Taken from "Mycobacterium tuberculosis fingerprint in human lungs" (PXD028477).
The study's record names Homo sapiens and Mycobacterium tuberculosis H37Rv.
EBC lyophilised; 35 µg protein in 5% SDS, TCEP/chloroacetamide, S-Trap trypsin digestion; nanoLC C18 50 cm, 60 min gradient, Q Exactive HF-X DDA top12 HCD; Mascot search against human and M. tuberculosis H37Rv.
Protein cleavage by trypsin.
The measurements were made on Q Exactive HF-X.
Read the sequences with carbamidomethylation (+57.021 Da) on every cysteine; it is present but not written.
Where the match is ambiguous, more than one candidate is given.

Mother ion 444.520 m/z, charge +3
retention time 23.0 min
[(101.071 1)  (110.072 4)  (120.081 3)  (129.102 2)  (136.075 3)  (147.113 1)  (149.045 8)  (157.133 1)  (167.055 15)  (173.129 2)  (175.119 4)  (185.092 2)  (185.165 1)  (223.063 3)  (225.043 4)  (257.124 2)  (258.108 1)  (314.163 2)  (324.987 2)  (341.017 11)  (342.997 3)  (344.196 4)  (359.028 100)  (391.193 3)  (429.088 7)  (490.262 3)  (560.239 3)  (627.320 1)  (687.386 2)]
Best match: DPDDFDHVTDR - 0.90
Cleavages seen: 5 of 10
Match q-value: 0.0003
Source protein: dTDP-glucose 4,6-dehydratase (rmlB, P9WN65)
Protein's organism: Mycobacterium tuberculosis
Neutral mass: 1330.538 Da
Order not fixed by the main ion series: D1-P2, D3-D6, T9-D10
Assigned peaks:
immonium H	110.072
immonium F	120.081
y1	175.119
a2	185.092
y5++	314.163
y3	391.193
y4	490.262
y9++	560.239
y5	627.320